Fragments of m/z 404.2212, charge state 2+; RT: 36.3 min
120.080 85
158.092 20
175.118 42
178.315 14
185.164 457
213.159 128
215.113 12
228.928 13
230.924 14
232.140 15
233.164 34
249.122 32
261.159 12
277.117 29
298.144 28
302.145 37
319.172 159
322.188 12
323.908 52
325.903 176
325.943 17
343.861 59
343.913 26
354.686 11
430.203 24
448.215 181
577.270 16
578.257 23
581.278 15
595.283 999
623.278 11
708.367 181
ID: VLFESGR (secure)
Modified residues: none
Precursor mass error: -1.0 ppm
Share of listed intensity explained: 86%
Bond coverage: 6 of 6
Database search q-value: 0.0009
Precursor neutral mass: 806.428 Da
Order not shown by the fragments: none
Peaks accounted for: 595.283 (y5) | 185.164 (a2) | 708.367 (y6) | 448.215 (y4) | 319.172 (y3) | 213.159 (b2) | 120.080 (Imm-F) | 175.118 (y1) | 302.145 (y3-17) | 233.164 (LF-28 internal) | 249.122 (FE-28 internal) | 277.117 (FE internal) | 298.144 (y5^2+) | 430.203 (y4-18) | 578.257 (y5-17) | 158.092 (y1-17) | 577.270 (y5-18) | 232.140 (y2) | 261.159 (LF internal) | 215.113 (y2-17) | 354.686 (y6^2+)

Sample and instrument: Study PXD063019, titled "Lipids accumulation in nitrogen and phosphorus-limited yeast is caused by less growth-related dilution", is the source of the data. The study covers Yarrowia lipolytica and Rhodotorula toruloides. Conditions of this sample: strain: IFO0880; material: cells; method: label-free data-dependent acquisition, Orbitrap Fusion Lumos. The protease here was trypsin. The method of fragmentation was HCD.